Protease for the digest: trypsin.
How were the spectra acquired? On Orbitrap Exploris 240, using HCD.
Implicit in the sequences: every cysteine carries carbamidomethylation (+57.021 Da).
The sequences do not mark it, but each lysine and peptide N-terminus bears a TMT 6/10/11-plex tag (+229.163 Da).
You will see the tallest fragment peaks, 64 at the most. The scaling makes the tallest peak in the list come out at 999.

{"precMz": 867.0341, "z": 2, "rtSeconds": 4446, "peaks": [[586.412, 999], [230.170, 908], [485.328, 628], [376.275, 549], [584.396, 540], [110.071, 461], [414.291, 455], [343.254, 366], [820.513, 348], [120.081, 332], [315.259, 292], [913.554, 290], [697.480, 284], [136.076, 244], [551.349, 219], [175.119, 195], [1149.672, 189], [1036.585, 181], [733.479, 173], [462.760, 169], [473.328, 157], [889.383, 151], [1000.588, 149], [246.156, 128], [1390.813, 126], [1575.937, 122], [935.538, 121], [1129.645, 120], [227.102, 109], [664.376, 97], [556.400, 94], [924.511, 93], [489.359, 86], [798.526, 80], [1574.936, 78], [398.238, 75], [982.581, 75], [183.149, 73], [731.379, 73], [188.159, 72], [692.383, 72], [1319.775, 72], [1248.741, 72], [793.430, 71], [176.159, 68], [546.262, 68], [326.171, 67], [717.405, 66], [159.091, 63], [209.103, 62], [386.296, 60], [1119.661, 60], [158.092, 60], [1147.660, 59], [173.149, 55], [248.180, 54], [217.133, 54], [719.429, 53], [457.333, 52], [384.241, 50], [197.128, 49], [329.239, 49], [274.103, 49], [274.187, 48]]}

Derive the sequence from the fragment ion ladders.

At charge 2+, a precursor m/z of 867.0341 gives a neutral mass of 1732.054 Da.

y ladder, starting at 19.018 for water plus a proton, read from the C-terminus:
y1 376.275: +357.257 = K(+229.16)
y2 489.359: +113.084 = L/I
y3 586.412: +97.053 = P
y4 733.479: +147.067 = F
y5 820.513: +87.034 = S
y6 935.538: +115.025 = D
y7 1036.585: +101.047 = T
y8 1149.672: +113.087 = L/I
y9 1248.741: +99.069 = V
y10 1319.775: +71.034 = A
y11 1390.813: +71.038 = A
From the final y ion to the whole peptide (MH+): 342.25 = L/I with the terminal +229.16

Starting from a proton (1.007), the b series reads from the N-terminus:
b1 343.254: +342.247 = L/I with the terminal +229.16
b2 414.291: +71.037 = A
b3 485.328: +71.037 = A
b4 584.396: +99.068 = V
b5 697.480: +113.084 = L/I
b6 798.526: +101.046 = T
b7 913.554: +115.028 = D
b8 1000.588: +87.034 = S
b9 1147.660: +147.072 = F
Gap from the last b ion to MH+ - H2O: 567.39 = residues left unassigned

Answer: the peptide is IAAVLTDSFPLK, with calculated mass 1732.054 Da. These steps cannot tell L from I.

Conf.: very strong
Interpreted peaks:
imm. F	120.081
intact tag	230.170
a1+	315.259
b1+	343.254
y1+	376.275
a2+	386.296
b2+	414.291
a3+	457.333
b3+	485.328
y2+	489.359
a4+	556.400
b4+	584.396
y3+	586.412
b5+	697.480
y4+	733.479
b6+	798.526
y5+	820.513
b7+	913.554
y6+	935.538
b8-H2O+	982.581
b8+	1000.588
y7+	1036.585
a9+	1119.661
b9-H2O+	1129.645
b9+	1147.660
y8+	1149.672
y9+	1248.741
y10+	1319.775
y11+	1390.813